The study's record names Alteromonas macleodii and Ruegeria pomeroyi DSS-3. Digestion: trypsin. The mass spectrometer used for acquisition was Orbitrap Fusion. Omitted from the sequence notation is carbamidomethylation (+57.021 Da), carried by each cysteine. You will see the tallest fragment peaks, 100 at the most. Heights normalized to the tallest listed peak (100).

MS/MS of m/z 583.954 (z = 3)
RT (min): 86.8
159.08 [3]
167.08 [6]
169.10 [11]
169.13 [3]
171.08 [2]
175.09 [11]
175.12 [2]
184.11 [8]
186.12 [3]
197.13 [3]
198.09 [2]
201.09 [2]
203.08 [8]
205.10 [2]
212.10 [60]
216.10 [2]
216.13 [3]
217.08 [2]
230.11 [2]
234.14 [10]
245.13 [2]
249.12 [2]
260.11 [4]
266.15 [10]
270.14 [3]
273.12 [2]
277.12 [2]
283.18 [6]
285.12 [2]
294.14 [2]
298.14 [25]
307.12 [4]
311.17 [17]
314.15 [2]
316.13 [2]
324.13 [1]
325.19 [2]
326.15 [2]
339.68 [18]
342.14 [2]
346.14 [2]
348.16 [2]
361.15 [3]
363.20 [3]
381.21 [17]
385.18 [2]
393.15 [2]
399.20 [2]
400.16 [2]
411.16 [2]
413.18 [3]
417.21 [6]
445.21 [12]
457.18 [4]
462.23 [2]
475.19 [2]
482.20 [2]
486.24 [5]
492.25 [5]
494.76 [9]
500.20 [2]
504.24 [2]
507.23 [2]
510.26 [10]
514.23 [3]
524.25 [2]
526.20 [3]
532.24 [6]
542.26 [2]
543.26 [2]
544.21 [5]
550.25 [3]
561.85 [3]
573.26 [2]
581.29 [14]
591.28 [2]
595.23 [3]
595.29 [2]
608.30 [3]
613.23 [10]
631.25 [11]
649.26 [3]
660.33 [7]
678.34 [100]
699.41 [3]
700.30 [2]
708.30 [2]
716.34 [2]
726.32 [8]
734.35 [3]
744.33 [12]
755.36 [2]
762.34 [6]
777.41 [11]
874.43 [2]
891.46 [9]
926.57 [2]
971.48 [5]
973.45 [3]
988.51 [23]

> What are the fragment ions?
234.14  y2 +SK
381.21  y3 +F
510.26  y4 +E
581.29  y5 +A
678.34  y6 +P
339.68  y6(2+)
777.41  y7 +V
891.46  y8 +N
988.51  y9 +P
494.76  y9(2+)
203.08  b2 +MA
260.11  b3 +G
361.15  b4 +T
475.19  b6 +GG
649.26  b8 +SS
762.34  b9 +L
973.45  b11 +PN
216.13  y2-18
363.20  y3-18
492.25  y4-18
660.33  y6-18
874.43  y8-17
971.48  y9-17
486.24  y9-17(2+)
400.16  b5-18
457.18  b6-18
631.25  b8-18
744.33  b9-18
175.09  a2
734.35  a9
159.08  int(GT)
169.10  int(PA)
169.13  int(VP-28)
184.11  int(PN-28)
197.13  int(VP)
198.09  int(GTG-18)
201.09  int(AE)
212.10  int(PN)
216.10  int(GTG)
230.11  int(AGT)
249.12  int(EF-28)
273.12  int(GTGG)
277.12  int(EF)
298.14  int(PAE)
311.17  int(PNV)
325.19  int(LPN)
348.16  int(AEF)
445.21  int(PAEF)
532.24  int(PAEFS)
608.30  int(PNVPAE)

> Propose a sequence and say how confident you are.
1. MAGTGGSSLPNVPAEFSK (confidence 99%)

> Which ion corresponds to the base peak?
The annotation at m/z 678.34 is y6, which stands for the last 6 residues (PAEFSK), charge 1+.

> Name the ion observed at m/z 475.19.
The signal at m/z 475.19 is annotated b6: the first 6 residues (MAGTGG), charge 1+.